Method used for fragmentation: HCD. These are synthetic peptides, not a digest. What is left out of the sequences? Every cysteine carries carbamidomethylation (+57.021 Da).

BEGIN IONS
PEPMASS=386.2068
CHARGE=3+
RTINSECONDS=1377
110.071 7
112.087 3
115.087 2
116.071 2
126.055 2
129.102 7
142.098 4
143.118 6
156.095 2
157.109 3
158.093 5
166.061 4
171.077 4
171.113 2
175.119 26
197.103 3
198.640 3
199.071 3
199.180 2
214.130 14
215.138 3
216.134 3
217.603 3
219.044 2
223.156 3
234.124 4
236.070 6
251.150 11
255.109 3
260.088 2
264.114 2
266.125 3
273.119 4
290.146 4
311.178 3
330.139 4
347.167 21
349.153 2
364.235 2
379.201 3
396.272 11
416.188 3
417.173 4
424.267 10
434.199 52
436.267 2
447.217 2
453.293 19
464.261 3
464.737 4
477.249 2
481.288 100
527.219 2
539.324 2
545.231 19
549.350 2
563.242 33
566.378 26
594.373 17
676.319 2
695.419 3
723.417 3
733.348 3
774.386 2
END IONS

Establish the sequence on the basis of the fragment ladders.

The neutral mass is 1155.599 Da for the 3+ precursor at m/z 386.2068.

The y-ion series, read from the C-terminus, with a start of 19.018 (water plus a proton):
y1 175.119: +156.101 = R
y2 290.146: +115.027 = D
y3 347.167: +57.021 = G
y4 434.199: +87.032 = S
y5 563.242: +129.043 = E
y7 733.348: +170.106 = perhaps A + V, or G + L/I (order unknown)
Last y ion to whole peptide (MH+): 423.26 = a gap of unknown composition

b ladder, starting at 1.007 for a proton, read from the N-terminus:
b2 214.130: +213.123 = perhaps G + R, or N + V (order unknown)
b4 424.267: +210.137 = perhaps L/I + P (order unknown)
b5 481.288: +57.021 = G
b6 594.373: +113.085 = L/I
b7 723.417: +129.044 = E

These singly charged ions give only part of the sequence: <gap 213.123><gap 210.137>GLESGDR. Read L as L or I.

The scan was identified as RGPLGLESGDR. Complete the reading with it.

213.123 Da is RG, whose residues add up to 213.123.
210.137 Da is PL, whose residues add up to 210.137.
Its calculated mass is 1155.600 Da, and the precursor gives 1155.599.

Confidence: very strong
Peak labels:
112.087  imm. R-NH3
143.118  internal LG-CO
156.095  b3++
157.109  y1-H2O
158.093  y1-NH3
171.113  internal LG
175.119  y1
197.103  b2-NH3
214.130  b2
217.603  y4++
260.088  internal SGD
273.119  y2-NH3
290.146  y2
330.139  y3-NH3
347.167  y3
396.272  a4
416.188  y4-H2O
417.173  y4-NH3
424.267  b4
434.199  y4
453.293  a5
464.261  b5-NH3
481.288  b5
545.231  y5-H2O
563.242  y5
566.378  a6
594.373  b6
695.419  a7
723.417  b7
733.348  y7